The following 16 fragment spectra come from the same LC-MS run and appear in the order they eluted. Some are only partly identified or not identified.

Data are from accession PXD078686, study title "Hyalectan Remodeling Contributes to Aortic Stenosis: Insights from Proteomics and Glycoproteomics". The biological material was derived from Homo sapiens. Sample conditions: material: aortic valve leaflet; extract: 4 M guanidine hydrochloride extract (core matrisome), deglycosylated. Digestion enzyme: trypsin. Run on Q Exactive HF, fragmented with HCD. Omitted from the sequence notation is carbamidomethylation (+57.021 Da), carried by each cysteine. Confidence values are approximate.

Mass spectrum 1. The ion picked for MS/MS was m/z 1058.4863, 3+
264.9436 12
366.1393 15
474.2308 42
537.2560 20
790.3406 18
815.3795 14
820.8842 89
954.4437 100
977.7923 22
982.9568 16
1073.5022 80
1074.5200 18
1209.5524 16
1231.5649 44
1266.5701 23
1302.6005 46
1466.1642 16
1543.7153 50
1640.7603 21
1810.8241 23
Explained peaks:
- y4, 474.2308
- y7 +QGM, 790.3406
- y10 +P(ox)GL, 1073.5022
- y10^2, 537.2560
- y12 +GT, 1231.5649
- y13 +A, 1302.6005
- y16 +P(ox)GA, 1543.7153
- y17 +P, 1640.7603
- y17^2, 820.8842
- y19 +P(ox)G, 1810.8241
- y20^2 +P, 954.4437
- y21^2 +G, 982.9568
- y32^2, 1466.1642
- b15, 1209.5524
- b16 +G, 1266.5701
Possible identities:
1. GGAGP(ox)P(ox)GP(ox)EGGKGAAGPP(ox)GPP(ox)GAAGTP(ox)GLQGMP(ox)GER (prob. 35%)
2. another sequence or form (prob. 65%)

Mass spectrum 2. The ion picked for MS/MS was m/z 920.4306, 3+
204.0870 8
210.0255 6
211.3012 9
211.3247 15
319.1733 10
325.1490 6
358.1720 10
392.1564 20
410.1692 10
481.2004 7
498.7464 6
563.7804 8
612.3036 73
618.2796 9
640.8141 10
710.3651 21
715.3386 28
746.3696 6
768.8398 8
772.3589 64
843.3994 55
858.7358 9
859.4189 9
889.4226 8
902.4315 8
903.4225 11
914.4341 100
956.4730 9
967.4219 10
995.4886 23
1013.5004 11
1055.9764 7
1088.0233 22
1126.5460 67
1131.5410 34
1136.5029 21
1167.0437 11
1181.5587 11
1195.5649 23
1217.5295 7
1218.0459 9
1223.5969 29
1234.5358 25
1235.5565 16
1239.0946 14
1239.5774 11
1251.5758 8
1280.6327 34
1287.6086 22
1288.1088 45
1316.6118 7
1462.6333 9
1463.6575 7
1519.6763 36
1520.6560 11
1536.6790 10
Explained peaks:
- y3 +SGR, 319.1733
- y6 +P(ox)GE, 618.2796
- y7 +P, 715.3386
- y7^2, 358.1720
- y8 +G, 772.3589
- y9 +A, 843.3994
- y10 +L, 956.4730
- y11 +G, 1013.5004
- y12 +P(ox), 1126.5460
- y12^2, 563.7804
- y13 +P, 1223.5969
- y13^2, 612.3036
- y14 +G, 1280.6327
- y14^2, 640.8141
- y23^2, 1088.0233
- y24^2 +S, 1131.5410
- y25^2 +A, 1167.0437
- y26^2 +G, 1195.5649
- y27^2 +S, 1239.0946
- y28^2 +P, 1287.6086
- y28^3, 858.7358
- b14, 1251.5758
- b17 +PMG, 1536.6790
- b17^2, 768.8398
- y11-H2O, 995.4886
- y11-NH3^2, 498.7464
- b5-NH3, 410.1692
- b6-NH3, 481.2004
- b11-NH3, 967.4219
- b14-NH3, 1234.5358
- b16-NH3, 1462.6333
- b17-NH3, 1519.6763
- precursor-H2O^3, 914.4341
- internal GPP(ox)G, 325.1490
- y28^2 M+1, 1288.1088
Possible identities:
1. QGPSGASGERGPP(ox)GPMGPP(ox)GLAGPP(ox)GESGR (prob. 70%)
2. another sequence or form (prob. 30%)

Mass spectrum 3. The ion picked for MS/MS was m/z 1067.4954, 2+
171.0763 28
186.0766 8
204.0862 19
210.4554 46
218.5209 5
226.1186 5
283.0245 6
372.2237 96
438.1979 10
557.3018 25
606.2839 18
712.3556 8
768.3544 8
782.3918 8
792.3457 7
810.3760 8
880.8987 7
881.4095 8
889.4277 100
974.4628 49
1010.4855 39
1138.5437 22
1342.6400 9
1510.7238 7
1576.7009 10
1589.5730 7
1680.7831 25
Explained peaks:
- y4, 372.2237
- y6 +GQ, 557.3018
- y11, 1010.4855
- y13 +AG, 1138.5437
- y15 +GF, 1342.6400
- y17 +PA, 1510.7238
- y19 +P(ox)G, 1680.7831
- y20^2 +P, 889.4277
- y22^2 +P(ox)G, 974.4628
- b9, 792.3457
- y20-NH3^2, 880.8987
- internal P(ox)G, 171.0763
- internal QP, 226.1186
- internal P(ox)GPP(ox)G, 438.1979
Possible identities:
1. GEP(ox)GPP(ox)GPAGFAGPP(ox)GADGQPGAK (prob. 35%)
2. another sequence or form (prob. 65%)

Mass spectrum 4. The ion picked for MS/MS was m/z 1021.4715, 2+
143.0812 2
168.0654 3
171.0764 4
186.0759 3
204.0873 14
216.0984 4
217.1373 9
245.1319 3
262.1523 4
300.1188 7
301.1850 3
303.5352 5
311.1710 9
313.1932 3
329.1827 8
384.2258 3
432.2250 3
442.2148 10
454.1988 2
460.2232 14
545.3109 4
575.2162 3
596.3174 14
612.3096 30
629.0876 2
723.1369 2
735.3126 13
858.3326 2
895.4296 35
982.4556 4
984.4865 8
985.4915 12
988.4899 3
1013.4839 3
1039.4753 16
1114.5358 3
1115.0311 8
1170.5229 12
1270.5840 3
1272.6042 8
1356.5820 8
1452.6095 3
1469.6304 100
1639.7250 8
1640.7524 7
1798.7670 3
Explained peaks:
- y6, 612.3096
- y9 +PGE, 895.4296
- y10 +S, 982.4556
- y11 +G, 1039.4753
- y12 +M, 1170.5229
- y14 +GE, 1356.5820
- y15 +P(ox), 1469.6304
- y15^2, 735.3126
- y17 +GL, 1639.7250
- b2 +MI, 245.1319
- b5 +SAG, 460.2232
- y15-NH3, 1452.6095
- b5-H2O, 442.2148
- a2, 217.1373
- a5, 432.2250
- internal P(ox)G-CO, 143.0812
- internal P(ox)G, 171.0764
- internal SAG, 216.0984
- internal P(ox)GE, 300.1188
- internal ISAG, 329.1827
- internal P(ox)GEMGS, 575.2162
Possible identities:
1. MISAGLP(ox)GEMGSPGEP(ox)GPP(ox)GR (prob. 30%)
2. MISAGLP(ox)GEMGSP(ox)GEP(ox)GPPGR (prob. 20%)
3. MISAGLP(ox)GEMGSP(ox)GEPGPP(ox)GR (prob. 20%)
4. another sequence or form (prob. 30%)
The doubt is over which residue is modified.

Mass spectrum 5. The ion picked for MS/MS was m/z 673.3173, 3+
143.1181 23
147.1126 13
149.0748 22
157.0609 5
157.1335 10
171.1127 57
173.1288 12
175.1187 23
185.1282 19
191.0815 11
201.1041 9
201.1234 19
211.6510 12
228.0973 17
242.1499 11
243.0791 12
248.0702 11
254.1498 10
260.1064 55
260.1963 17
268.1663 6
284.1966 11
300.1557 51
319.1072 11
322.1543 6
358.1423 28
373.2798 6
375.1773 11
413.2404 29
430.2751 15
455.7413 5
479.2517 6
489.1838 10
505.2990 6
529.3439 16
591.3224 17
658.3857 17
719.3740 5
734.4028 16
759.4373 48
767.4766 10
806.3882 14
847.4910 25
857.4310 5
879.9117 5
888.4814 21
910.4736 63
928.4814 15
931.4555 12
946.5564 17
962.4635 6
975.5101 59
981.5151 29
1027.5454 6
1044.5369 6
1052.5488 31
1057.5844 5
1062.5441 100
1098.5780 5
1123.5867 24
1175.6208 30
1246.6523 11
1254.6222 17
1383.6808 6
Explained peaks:
- y1 +K, 147.1126
- y9, 910.4736
- y9^2, 455.7413
- y10 +A, 981.5151
- y11 +A, 1052.5488
- y12 +A, 1123.5867
- y13 +M, 1254.6222
- y14 +E, 1383.6808
- y16^2 +PM, 806.3882
- y17^2 +F, 879.9117
- b2 +MQ, 260.1064
- y3-NH3, 300.1557
- b2-NH3, 243.0791
- internal PME, 358.1423
- internal PMEM, 489.1838
Possible identities:
1. MQFPMEMAAAP(ox)GRP(ox)GPP(ox)GK (prob. 65%)
2. another sequence or form (prob. 35%)

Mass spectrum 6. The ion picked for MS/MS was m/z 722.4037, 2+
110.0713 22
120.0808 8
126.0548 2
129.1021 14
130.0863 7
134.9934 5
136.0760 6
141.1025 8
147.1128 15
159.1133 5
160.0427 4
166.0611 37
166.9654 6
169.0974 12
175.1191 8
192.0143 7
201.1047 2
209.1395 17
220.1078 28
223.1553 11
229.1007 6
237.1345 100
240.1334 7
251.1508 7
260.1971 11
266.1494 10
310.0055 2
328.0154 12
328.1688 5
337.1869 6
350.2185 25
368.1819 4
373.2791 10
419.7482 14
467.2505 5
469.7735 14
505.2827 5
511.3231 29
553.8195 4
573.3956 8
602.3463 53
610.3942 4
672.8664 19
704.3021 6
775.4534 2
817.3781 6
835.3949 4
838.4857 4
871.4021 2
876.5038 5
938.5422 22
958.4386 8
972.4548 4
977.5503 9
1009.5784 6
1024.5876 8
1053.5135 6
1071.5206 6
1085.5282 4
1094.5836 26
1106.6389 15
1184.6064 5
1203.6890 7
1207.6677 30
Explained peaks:
- y1 +K, 147.1128
- y2 +L, 260.1971
- y3 +L, 373.2791
- y5 +SI, 573.3956
- y7 +SD, 775.4534
- y8 +T, 876.5038
- y9 +T, 977.5503
- b2 +VH, 237.1345
- b3 +I, 350.2185
- y1-H2O, 129.1021
- y1-NH3, 130.0863
- a2, 209.1395
- imm(H), 110.0713
Possible identities:
1. VHIN(deam)TTSDSILLK via the M+2 peak (prob. 75%)
2. VHINTTSDSILLK via the M+3 peak (prob. 10%)
Either deamidation, or the instrument picked a heavier isotope.

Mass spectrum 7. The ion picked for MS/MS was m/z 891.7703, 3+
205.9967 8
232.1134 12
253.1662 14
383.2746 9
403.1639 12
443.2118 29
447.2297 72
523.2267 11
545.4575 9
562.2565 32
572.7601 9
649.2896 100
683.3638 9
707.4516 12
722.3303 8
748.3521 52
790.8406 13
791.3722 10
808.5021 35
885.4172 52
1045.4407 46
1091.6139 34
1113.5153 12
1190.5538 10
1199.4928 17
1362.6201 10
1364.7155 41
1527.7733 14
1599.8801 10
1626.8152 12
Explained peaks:
- y5, 447.2297
- y6 +N(deam), 562.2565
- y7 +S, 649.2896
- y8 +V, 748.3521
- y9 +H, 885.4172
- y9^2, 443.2118
- y10 +C, 1045.4407
- y10^2, 523.2267
- y11^2 +V, 572.7601
- y15^2, 790.8406
- b3 +LRI, 383.2746
- b6 +PQV, 707.4516
- b7 +T, 808.5021
- b10 +PAD, 1091.6139
- b13 +SGE, 1364.7155
- b14 +Y, 1527.7733
- b2-NH3, 253.1662
Possible identities:
1. LRIPQVTPADSGEYVCHVSN(deam)GAGSR via the M+2 peak (prob. 90%)
Mods: deamidation on N20

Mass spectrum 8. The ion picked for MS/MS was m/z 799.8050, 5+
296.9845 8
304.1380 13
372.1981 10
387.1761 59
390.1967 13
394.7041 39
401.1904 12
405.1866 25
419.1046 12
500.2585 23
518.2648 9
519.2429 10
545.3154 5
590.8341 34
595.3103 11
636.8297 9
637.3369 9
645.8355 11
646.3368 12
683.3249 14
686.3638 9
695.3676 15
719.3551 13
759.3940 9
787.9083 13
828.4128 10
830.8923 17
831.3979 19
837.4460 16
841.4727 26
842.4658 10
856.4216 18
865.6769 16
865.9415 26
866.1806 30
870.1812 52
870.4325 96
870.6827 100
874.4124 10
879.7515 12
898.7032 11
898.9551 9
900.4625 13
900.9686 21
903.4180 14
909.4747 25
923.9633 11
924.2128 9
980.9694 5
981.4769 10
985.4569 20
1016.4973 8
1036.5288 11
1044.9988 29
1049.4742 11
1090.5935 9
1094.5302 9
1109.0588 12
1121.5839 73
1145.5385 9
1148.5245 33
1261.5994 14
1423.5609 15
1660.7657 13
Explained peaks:
- y4, 390.1967
- y5 +E, 519.2429
- y7 +TV, 719.3551
- y8 +H, 856.4216
- y9 +E, 985.4569
- y10 +Y, 1148.5245
- y11 +L, 1261.5994
- y15, 1660.7657
- y15^2, 830.8923
- y16^2 +S, 874.4124
- y19^2 +GVG, 980.9694
- y20^2 +A, 1016.4973
- y21^2 +G, 1044.9988
- y22^2 +V, 1094.5302
- y25^3 +GHT, 828.4128
- y27^3 +PG, 879.7515
- b6-NH3, 595.3103
- b22-NH3^2, 1036.5288
- y15^2 M+1, 831.3979
- y19^2 M+1, 981.4769
Possible identities:
1. SNVTLPAPRPPPQPGGHTVGAGVGSPSSQLYEHTVEGGEK via the M+3 peak (prob. 70%)
2. SN(deam)VTLPAPRPPPQPGGHTVGAGVGSPSSQLYEHTVEGGEK via the M+2 peak (prob. 15%)
3. another sequence or form (prob. 15%)
Either deamidation, or the instrument picked a heavier isotope.

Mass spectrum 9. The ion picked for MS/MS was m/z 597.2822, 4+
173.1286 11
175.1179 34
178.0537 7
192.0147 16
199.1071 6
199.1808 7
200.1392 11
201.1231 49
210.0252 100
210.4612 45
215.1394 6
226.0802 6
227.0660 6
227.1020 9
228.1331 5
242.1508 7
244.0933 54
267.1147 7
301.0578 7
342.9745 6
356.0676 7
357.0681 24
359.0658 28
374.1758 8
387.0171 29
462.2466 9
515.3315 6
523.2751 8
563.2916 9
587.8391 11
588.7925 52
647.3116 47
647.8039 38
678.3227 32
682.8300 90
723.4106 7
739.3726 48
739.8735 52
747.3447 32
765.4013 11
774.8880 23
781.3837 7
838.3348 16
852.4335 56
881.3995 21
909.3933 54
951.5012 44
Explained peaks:
- y1 +R, 175.1179
- y8^2, 523.2751
- y9^2 +M, 588.7925
- b4, 462.2466
- b5 +T, 563.2916
- b6 +D, 678.3227
- b7 +C, 838.3348
- b8 +A, 909.3933
- a8, 881.3995
Possible identities:
1. RGTFTDCALAN(deam)MTEQIRQDR via the M+2 peak (prob. 80%)
2. RGTFTDCALANMTEQIRQDR via the M+3 peak (prob. 5%)
3. another sequence or form (prob. 15%)
Either deamidation, or the instrument picked a heavier isotope.

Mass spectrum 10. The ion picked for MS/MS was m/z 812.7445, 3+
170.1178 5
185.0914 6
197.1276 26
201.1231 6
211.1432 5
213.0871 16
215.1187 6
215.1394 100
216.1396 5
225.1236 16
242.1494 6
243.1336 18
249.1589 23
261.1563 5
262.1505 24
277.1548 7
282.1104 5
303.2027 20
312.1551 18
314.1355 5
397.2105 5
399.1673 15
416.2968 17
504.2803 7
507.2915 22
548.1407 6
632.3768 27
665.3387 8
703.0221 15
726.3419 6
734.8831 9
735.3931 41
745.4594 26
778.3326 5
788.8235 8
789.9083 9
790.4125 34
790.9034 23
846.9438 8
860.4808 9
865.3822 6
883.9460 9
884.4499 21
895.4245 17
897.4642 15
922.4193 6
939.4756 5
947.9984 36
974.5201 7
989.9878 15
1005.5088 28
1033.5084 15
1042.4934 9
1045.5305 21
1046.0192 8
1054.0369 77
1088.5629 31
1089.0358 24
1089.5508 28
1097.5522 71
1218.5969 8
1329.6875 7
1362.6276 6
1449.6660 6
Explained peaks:
- y3 +LRK, 416.2968
- y5 +SE, 632.3768
- y6 +I, 745.4594
- y7 +D, 860.4808
- y8 +N, 974.5201
- y9 +N, 1088.5629
- y11 +LQ, 1329.6875
- y13^2 +LD(na), 790.4125
- y14^2 +L, 846.9438
- y15^2 +T, 897.4642
- y16^2 +T, 947.9984
- y17^2 +D, 1005.5088
- y18^2 +P, 1054.0369
- y18^3, 703.0221
- y19^2 +S, 1097.5522
- b2 +EI, 243.1336
- y12-NH3, 1449.6660
- y16-NH3^2, 939.4756
- y18-NH3^2, 1045.5305
- y19-NH3^2, 1089.0358
- b2-H2O, 225.1236
- b3-H2O, 312.1551
- b7-H2O, 726.3419
- a2, 215.1394
- internal SP, 185.0914
- internal IS, 201.1231
- internal PD, 213.0871
- internal LQ, 242.1494
- internal PDT, 314.1355
Possible identities:
1. EISPDTTLLDLQNNDISELRK with a sodium ion in place of a proton (+21.982 Da); the site is not settled (prob. 90%)

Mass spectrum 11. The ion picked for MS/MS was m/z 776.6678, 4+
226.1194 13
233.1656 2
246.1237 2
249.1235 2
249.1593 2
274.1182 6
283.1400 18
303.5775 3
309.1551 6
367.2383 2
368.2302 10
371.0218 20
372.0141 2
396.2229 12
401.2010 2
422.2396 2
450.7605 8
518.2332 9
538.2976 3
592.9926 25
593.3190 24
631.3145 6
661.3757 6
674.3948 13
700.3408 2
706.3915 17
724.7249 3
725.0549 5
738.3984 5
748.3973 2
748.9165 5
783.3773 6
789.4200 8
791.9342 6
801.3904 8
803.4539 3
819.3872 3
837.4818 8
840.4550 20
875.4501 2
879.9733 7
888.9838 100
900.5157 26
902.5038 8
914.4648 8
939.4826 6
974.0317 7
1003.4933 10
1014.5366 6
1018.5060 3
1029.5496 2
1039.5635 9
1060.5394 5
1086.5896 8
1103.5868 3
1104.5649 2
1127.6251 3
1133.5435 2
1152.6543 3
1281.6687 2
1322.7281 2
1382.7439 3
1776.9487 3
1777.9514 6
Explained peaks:
- y6, 674.3948
- y7 +D, 789.4200
- y8 +L, 902.5038
- y9 +H, 1039.5635
- y10 +L, 1152.6543
- y11 +E, 1281.6687
- y12 +T, 1382.7439
- y14^2 +SL, 791.9342
- y15^2 +P, 840.4550
- y16 +P, 1776.9487
- y16^2, 888.9838
- y16^3, 592.9926
- y18^2 +GL, 974.0317
- y20^2 +PQ, 1086.5896
- y20^3, 724.7249
- b4, 401.2010
- y16-H2O^2, 879.9733
- y19-NH3^2, 1029.5496
- internal PQ, 226.1194
- internal PQG, 283.1400
- internal IPQG, 396.2229
- y20^3 M+1, 725.0549
- y16 M+1, 1777.9514
Possible identities:
1. IADTN(deam)ITSIPQGLPPSLTELHLDGNKISR via the M+2 peak (prob. 70%)
2. IADTNITSIPQGLPPSLTELHLDGNKISR via the M+3 peak (prob. 15%)
Either deamidation, or the instrument picked a heavier isotope.

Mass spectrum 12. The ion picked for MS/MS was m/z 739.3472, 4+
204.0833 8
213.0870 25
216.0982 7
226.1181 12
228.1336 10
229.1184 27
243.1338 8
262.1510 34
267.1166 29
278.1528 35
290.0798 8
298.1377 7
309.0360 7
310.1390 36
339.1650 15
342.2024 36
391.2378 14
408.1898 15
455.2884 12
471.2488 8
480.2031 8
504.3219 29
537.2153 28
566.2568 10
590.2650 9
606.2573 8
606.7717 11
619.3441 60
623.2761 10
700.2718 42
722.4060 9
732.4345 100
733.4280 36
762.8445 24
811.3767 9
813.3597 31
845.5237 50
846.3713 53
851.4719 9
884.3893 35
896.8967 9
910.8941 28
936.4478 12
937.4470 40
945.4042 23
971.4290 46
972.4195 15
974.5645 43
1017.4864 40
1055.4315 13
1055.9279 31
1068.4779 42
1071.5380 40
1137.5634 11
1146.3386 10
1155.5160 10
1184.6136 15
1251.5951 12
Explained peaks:
- y2 +MK, 278.1528
- y3 +I, 391.2378
- y4 +I, 504.3219
- y5 +D, 619.3441
- y6 +L, 732.4345
- y7 +I, 845.5237
- y8 +E, 974.5645
- b6, 566.2568
- b7 +G, 623.2761
- b12, 1155.5160
- b13^2 +G, 606.7717
- b18^2, 846.3713
- b19^2 +E, 910.8941
- b21^2 +CE, 1055.4315
- b7-NH3, 606.2573
- internal ILD, 342.2024
- internal ILDI, 455.2884
- internal PP(ox)GHQG, 590.2650
- b21^2 M+1, 1055.9279
Possible identities:
1. GPEGPQGPP(ox)GHQGPP(ox)GPDECEILDIIMK (prob. 30%)
2. another sequence or form (prob. 70%)

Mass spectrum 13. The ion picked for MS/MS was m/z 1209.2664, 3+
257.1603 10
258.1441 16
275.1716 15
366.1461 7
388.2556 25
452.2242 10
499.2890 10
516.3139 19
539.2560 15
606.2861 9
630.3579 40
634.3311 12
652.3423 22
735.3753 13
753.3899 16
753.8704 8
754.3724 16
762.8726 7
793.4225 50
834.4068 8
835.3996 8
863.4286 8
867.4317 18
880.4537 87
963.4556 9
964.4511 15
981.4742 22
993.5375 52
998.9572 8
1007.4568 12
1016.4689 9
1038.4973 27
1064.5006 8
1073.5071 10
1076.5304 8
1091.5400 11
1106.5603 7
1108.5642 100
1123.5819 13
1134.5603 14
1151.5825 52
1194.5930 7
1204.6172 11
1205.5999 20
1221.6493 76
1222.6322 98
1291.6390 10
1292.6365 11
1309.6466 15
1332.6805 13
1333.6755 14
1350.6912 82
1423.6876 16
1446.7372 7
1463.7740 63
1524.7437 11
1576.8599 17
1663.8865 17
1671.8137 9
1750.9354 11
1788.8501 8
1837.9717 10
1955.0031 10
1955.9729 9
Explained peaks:
- y2 +QK, 275.1716
- y3 +L, 388.2556
- y4 +Q, 516.3139
- y5 +N, 630.3579
- y6 +Y, 793.4225
- y7 +S, 880.4537
- y8 +L, 993.5375
- y9 +D, 1108.5642
- y10 +L, 1221.6493
- y11 +E, 1350.6912
- y12 +L, 1463.7740
- y13 +L, 1576.8599
- y14 +S, 1663.8865
- y15 +S, 1750.9354
- y16 +S, 1837.9717
- b4, 452.2242
- b5 +S, 539.2560
- b6 +L, 652.3423
- b7 +T, 753.3899
- b8 +N, 867.4317
- b9 +N, 981.4742
- b10 +G, 1038.4973
- b11 +L, 1151.5825
- b13 +AS, 1309.6466
- b14 +N, 1423.6876
- b15 +T, 1524.7437
- b15^2, 762.8726
- b16 +F, 1671.8137
- y2-H2O, 257.1603
- y2-NH3, 258.1441
- y4-NH3, 499.2890
- y7-NH3, 863.4286
- y9-NH3, 1091.5400
- y11-H2O, 1332.6805
- y11-NH3, 1333.6755
- y12-NH3, 1446.7372
- b6-H2O, 634.3311
- b7-H2O, 735.3753
- b9-NH3, 964.4511
- b11-NH3, 1134.5603
- b12-H2O, 1204.6172
- b12-NH3, 1205.5999
- b13-H2O, 1291.6390
- b15-H2O^2, 753.8704
- a11, 1123.5819
- b15-H2O^2 M+1, 754.3724
- b13-H2O M+1, 1292.6365
Possible identities:
1. LSHNSLTNNGLASNTFN(deam)SSSLLELDLSYNQLQK via the M+2 peak (prob. 60%)
2. LSHNSLTNNGLASNTFNSSSLLELDLSYNQLQK via the M+3 peak (prob. 30%)
Either deamidation, or the instrument picked a heavier isotope.

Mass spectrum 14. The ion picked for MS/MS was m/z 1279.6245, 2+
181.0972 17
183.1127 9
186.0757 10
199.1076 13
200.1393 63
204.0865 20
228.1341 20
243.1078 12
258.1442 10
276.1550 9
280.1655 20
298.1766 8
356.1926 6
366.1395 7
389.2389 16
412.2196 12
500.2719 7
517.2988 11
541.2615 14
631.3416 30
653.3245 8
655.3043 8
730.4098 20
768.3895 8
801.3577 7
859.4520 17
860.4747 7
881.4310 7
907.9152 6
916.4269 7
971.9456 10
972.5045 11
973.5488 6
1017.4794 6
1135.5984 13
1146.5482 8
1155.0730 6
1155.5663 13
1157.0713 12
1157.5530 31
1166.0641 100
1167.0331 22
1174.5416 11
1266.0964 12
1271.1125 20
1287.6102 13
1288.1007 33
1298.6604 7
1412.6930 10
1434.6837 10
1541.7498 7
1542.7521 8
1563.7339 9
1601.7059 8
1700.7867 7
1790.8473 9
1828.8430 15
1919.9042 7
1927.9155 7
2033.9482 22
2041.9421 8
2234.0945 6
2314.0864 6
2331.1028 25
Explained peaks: -
Possible identities: not identified

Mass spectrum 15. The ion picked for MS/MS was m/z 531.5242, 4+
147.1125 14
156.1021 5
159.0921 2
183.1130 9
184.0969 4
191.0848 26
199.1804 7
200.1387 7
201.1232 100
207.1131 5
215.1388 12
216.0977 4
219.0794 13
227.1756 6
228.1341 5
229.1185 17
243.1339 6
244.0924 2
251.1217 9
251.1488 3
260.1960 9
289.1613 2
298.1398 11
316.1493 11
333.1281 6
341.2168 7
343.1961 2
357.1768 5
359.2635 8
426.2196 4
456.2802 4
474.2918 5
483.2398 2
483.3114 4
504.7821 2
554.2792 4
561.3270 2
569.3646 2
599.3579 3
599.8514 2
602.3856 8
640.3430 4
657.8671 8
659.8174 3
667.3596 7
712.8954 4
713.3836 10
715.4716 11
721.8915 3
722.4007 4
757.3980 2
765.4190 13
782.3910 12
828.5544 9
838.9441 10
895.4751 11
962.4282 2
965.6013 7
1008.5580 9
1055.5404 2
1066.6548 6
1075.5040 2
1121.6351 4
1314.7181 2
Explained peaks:
- y1 +K, 147.1125
- y2 +I, 260.1960
- y3 +V, 359.2635
- y4 +D, 474.2918
- y5 +K, 602.3856
- y6 +I, 715.4716
- y7 +I, 828.5544
- y8 +H, 965.6013
- y8^2, 483.3114
- y9 +T, 1066.6548
- y10^2 +M, 599.3579
- b2 +DL, 229.1185
- b3 +S, 316.1493
- y4-H2O, 456.2802
- b3-H2O, 298.1398
- a2, 201.1232
- internal SM-CO, 191.0848
- internal II-CO, 199.1804
- internal SQ, 216.0977
- internal SM, 219.0794
- internal II, 227.1756
- internal QN(deam), 244.0924
- internal HI, 251.1488
- internal KDV, 343.1961
- internal MTHI, 483.2398
Possible identities:
1. DLSMFSQN(deam)MTHIIKDVIK via the M+2 peak (prob. 65%)
2. DLSMFSQ(deam)NMTHIIKDVIK via the M+2 peak (prob. 20%)
3. DLSMFSQNMTHIIKDVIK via the M+3 peak (prob. 5%)
Either deamidation, or the instrument picked a heavier isotope.

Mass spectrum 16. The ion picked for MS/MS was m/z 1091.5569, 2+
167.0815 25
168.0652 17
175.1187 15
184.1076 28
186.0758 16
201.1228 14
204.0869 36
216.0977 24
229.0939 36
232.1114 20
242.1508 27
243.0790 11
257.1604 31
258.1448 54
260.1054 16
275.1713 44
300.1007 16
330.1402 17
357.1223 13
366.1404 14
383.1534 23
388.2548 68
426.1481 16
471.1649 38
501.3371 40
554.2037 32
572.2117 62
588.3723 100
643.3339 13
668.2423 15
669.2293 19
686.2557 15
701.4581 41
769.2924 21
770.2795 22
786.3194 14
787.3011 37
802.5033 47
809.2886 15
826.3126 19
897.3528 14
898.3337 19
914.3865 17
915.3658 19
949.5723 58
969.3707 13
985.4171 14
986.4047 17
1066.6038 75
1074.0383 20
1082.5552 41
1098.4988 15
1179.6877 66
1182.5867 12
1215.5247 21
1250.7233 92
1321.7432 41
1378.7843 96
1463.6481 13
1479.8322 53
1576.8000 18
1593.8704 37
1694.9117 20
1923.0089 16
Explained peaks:
- y2 +QK, 275.1713
- y3 +L, 388.2548
- y4 +L, 501.3371
- y5 +S, 588.3723
- y6 +L, 701.4581
- y7 +T, 802.5033
- y8 +F, 949.5723
- b2 +QM, 260.1054
- y2-H2O, 257.1604
- y2-NH3, 258.1448
- b2-NH3, 243.0790
- b3-NH3, 300.1007
- b4-NH3, 357.1223
- b5-NH3, 471.1649
- b6-NH3, 572.2117
- b7-NH3, 686.2557
- b8-H2O, 786.3194
- b8-NH3, 787.3011
- b10-H2O, 914.3865
- b10-NH3, 915.3658
- b11-H2O, 985.4171
- b11-NH3, 986.4047
- b12-H2O, 1098.4988
- a2, 232.1114
- internal LS, 201.1228
- internal NT, 216.0977
- internal GGN, 229.0939
- internal LQ, 242.1508
- internal NTN, 330.1402
Possible identities:
1. QMGGNTNTGAALN(deam)FTLSLLQK via the M+2 peak (prob. 85%)
2. QMGGNTNTGAALNFTLSLLQK via the M+3 peak (prob. 5%)
Either deamidation, or the instrument picked a heavier isotope.
Mods: deamidation on N13